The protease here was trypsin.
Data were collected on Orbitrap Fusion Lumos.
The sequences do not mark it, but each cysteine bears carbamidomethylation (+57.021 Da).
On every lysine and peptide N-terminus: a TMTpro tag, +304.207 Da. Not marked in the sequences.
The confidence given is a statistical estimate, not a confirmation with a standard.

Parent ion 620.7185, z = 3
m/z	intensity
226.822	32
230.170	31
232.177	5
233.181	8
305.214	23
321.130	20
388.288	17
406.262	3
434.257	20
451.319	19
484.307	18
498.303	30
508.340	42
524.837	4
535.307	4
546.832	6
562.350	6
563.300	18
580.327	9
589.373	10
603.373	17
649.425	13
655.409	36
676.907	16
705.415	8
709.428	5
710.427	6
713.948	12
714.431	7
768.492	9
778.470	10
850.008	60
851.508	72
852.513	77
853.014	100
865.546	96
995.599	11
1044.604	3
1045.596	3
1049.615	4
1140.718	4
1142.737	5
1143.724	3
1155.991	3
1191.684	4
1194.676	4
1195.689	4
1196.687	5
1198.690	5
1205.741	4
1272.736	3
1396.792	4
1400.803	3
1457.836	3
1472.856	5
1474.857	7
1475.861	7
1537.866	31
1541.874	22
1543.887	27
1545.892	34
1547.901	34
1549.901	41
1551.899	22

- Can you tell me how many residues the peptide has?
  Number of residues: 8.

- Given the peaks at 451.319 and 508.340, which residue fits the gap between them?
  Between the peaks lies a gap of 57.021, matching glycine (G), for which the residue mass is 57.021.

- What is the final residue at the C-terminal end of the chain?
  K = lysine.

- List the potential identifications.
  EEKPLFGK, probability 0.99

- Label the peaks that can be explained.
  {"intact tag": 305.214, "a1": 406.262, "b1": 434.257, "y1": 451.319, "b3++": 498.303, "y2": 508.340, "a2": 535.307, "b4++": 546.832, "b2": 563.300, "b5++": 603.373, "y6++": 649.425, "y3": 655.409, "b6++": 676.907, "b7++": 705.415, "y7++": 713.948, "y4": 768.492, "y5": 865.546, "b3": 995.599, "b5": 1205.741}

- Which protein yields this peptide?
  Phenylalanine--tRNA ligase alpha subunit (pheS, Q6MMJ2), residues 53 to 60.

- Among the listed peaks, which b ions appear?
  b1, b2, b3, b4, b5, b6 and b7.